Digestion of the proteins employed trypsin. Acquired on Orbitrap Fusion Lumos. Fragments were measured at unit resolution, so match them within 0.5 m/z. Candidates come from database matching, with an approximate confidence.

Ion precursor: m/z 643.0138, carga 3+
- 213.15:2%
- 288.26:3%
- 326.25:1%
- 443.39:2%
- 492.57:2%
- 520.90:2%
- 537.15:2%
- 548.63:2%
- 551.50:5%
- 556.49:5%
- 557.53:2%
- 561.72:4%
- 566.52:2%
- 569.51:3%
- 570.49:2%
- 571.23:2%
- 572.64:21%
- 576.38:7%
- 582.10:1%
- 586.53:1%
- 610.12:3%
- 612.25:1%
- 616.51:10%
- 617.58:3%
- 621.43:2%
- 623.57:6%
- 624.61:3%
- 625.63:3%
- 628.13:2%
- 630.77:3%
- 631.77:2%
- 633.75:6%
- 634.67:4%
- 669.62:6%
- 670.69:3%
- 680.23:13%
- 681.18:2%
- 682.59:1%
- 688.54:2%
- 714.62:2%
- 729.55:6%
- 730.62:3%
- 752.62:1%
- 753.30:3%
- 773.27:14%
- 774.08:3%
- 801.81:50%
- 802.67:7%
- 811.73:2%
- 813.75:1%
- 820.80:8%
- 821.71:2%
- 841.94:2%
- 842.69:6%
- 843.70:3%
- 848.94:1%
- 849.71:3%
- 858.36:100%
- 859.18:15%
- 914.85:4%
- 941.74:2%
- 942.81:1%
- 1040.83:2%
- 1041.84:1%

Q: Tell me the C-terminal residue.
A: Arginine (R)

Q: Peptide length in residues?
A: Its length is 17 residues.

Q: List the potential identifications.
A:
- VLLGWINEADKPTSDIR (99%)

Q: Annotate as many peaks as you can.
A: 288.26 y2, 623.57 y11^2+, 680.23 y12^2+, 773.27 y13^2+, 801.81 y14^2+, 858.36 y15^2+, 572.64 y15^3+, 213.15 b2, 569.51 b5, 556.49 b10^2+, 820.80 b15^2+, 570.49 b5 iso1

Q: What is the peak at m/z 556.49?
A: What appears at m/z 556.49 is b10^2+, namely the first 10 residues (VLLGWINEAD), charge 2+.

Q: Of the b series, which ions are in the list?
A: b2, b5, b10 and b15.

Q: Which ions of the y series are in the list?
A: y2, y11, y12, y13, y14 and y15.